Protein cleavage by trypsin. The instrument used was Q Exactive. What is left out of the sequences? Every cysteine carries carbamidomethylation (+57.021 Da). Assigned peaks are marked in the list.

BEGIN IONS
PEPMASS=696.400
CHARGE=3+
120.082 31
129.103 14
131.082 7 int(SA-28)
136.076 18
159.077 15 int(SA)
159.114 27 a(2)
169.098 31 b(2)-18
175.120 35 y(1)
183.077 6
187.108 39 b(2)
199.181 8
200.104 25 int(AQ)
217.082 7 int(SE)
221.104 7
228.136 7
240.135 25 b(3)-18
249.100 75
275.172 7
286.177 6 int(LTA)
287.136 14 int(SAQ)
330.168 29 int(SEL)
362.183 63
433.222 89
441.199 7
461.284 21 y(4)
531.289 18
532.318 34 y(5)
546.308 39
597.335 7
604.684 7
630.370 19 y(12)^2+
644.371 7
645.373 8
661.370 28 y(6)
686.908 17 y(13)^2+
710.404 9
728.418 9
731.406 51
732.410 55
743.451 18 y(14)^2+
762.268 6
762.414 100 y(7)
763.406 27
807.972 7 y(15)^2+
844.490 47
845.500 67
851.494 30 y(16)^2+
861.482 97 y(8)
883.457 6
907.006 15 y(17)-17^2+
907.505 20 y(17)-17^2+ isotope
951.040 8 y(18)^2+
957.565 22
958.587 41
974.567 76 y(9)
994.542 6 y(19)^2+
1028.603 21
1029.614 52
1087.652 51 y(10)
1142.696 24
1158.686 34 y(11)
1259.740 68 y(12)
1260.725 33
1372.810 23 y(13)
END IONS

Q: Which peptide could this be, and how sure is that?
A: VSAQSELLTALLVTEAGTKR
Assignment confidence: very high, 99%

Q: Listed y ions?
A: y1, y4, y5, y6, y7, y8, y9, y10, y11, y12, y13, y14, y15, y16, y18 and y19.